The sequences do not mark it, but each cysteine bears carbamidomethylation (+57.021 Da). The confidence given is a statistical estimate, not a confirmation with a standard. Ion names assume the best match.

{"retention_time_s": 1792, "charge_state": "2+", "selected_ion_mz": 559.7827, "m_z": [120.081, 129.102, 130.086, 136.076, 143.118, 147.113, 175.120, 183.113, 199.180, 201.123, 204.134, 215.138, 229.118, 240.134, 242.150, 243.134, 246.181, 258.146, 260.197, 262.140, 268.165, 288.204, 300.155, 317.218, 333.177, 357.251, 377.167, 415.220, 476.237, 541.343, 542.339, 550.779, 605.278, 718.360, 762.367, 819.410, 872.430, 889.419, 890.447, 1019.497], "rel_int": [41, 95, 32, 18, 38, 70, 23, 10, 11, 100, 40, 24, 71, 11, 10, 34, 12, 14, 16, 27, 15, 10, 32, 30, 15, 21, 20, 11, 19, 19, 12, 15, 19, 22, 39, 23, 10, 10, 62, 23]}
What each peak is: 147.11 [y1], 262.14 [y2], 377.17 [y3], 476.24 [y4], 605.28 [y5], 718.36 [y6], 819.41 [y7], 890.45 [y8], 1019.50 [y9], 229.12 [b2], 300.16 [b3], 129.10 [y1-18], 130.09 [y1-17], 872.43 [y8-18], 201.12 [a2], 550.78 [p-18(2+)], 215.14 [int TL], 243.13 [int LE], 415.22 [int EATL]
Suggested sequence: VEATLEVDDK
P(correct): 0.99
Monoisotopic mass: 1117.5503 Da; Precursor error: +0.5 ppm; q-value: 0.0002

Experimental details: Sample details: organism: Metallosphaera javensis and Candidatus Micrarchaeota ARM-1; material: whole cells; treatment: co-culture with symbiont ARM-1. Enzyme used for proteolysis: trypsin. Which instrument and fragmentation? Orbitrap Exploris 480 and HCD.